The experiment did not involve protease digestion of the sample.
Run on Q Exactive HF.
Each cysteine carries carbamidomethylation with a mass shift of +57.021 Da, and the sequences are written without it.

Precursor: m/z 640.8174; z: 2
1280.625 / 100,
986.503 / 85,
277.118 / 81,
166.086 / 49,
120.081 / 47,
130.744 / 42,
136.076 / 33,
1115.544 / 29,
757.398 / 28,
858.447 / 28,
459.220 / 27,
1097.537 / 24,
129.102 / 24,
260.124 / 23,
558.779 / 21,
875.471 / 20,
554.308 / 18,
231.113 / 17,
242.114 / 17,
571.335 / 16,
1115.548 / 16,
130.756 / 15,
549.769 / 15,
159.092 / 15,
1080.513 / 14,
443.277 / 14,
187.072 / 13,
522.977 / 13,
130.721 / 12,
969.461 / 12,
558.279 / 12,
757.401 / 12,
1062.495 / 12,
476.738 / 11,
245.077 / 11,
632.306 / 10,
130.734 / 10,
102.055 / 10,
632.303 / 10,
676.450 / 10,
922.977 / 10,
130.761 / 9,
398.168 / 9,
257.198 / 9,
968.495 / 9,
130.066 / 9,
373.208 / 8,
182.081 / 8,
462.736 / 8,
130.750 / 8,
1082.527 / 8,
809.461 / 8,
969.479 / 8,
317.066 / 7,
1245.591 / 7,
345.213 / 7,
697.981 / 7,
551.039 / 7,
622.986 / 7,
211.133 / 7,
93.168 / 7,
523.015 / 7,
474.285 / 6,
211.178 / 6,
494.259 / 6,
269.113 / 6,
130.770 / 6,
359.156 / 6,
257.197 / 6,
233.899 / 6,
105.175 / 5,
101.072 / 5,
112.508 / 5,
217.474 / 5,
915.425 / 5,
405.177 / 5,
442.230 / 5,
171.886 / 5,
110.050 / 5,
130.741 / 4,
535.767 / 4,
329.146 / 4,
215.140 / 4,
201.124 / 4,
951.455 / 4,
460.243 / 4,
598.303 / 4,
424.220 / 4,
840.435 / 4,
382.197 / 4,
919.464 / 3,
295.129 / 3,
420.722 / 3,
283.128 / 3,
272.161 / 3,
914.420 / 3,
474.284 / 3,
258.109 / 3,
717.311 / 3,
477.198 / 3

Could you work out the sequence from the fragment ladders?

Precursor at m/z 640.8174 and 2+, hence neutral mass 1279.620 Da.

b ions in order from the N-terminus, measured from a proton (1.007):
b2 257.197: +256.190 = maybe K + K
b3 443.277: +186.080 = W
b4 571.335: +128.058 = Q
b ion 757.398: +186.063 = a gap that may be W, or A + D, or E + G (this step gives no order)
b ion 858.447: +101.049 = T
b ion 986.503: +128.056 = Q
b ion 1115.548: +129.045 = E
From the end of the b ladder to the whole peptide (MH+, less water): 147.07 = F

Combined: {256.190}WQ{186.063}TQEF. These steps give only the mass of each gap.

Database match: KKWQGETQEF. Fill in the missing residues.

Gap 256.190 -> KK (256.190)
Gap 186.063 -> GE (186.064)
The whole peptide comes to 1279.620 Da, against 1279.620 measured.

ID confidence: confident
Assignments: {"y1": 166.086, "y2": 295.129, "b2": 257.197, "b3": 443.277, "b4": 571.335, "b6": 757.398, "b7": 858.447, "b8": 986.503, "b9": 1115.548, "b9(2+)": 558.279, "y2-18": 277.118, "y3-18": 405.177, "b4-17": 554.308, "b7-18": 840.435, "b7-18(2+)": 420.722, "b8-18": 968.495, "b8-17": 969.479, "b9-18": 1097.537, "b9-17(2+)": 549.769, "p-17(2+)": 632.303, "p": 1280.625, "internal ETQ": 359.156, "immonium Q": 101.072, "immonium E": 102.055, "immonium F": 120.081, "immonium W": 159.092}